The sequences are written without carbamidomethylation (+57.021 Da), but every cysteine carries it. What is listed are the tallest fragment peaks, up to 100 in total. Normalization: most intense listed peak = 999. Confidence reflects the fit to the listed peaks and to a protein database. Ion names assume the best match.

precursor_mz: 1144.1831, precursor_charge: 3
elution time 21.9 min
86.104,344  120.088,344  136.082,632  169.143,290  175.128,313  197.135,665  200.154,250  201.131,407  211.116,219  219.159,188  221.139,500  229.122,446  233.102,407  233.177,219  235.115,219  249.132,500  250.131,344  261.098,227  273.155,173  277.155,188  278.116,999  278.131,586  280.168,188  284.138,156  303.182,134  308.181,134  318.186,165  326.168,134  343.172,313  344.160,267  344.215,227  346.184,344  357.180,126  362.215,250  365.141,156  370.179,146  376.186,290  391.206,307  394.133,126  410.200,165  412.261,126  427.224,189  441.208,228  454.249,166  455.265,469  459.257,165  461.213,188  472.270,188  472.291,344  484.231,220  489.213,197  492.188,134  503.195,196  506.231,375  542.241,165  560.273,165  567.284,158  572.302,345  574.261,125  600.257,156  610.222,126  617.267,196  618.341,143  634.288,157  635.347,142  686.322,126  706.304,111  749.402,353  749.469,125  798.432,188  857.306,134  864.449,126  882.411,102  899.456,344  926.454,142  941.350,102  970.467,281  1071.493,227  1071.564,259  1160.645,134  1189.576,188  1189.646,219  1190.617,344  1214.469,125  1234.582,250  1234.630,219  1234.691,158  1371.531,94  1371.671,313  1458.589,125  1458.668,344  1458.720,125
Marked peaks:
y4	472.29
y5 +Y	635.35
y5^2	318.19
y6 +Y	798.43
y7 +T	899.46
y9 +TA	1071.56
y10 +Y	1234.63
y11 +H	1371.67
y12 +S	1458.72
b2 +YN	278.12
b3 +I	391.21
b4 +D	506.23
y4-NH3	455.27
y5-NH3	618.34
b8-NH3	926.45
Interpretation: YNIDIQPVFIDFNDDYSHYTATYYPSIR
Reliability: 0.90
Calculated monoisotopic mass: 3429.5830 Da
Mass error: -16.2 ppm
Share of listed intensity explained: 20%
Residues whose order the peaks leave open: Y1-N2, I5-Y16, T20-A21, P25-R28

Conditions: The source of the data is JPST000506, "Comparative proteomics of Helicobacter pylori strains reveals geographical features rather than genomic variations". Sample conditions: organism: Helicobacter pylori. The proteins had been digested by trypsin.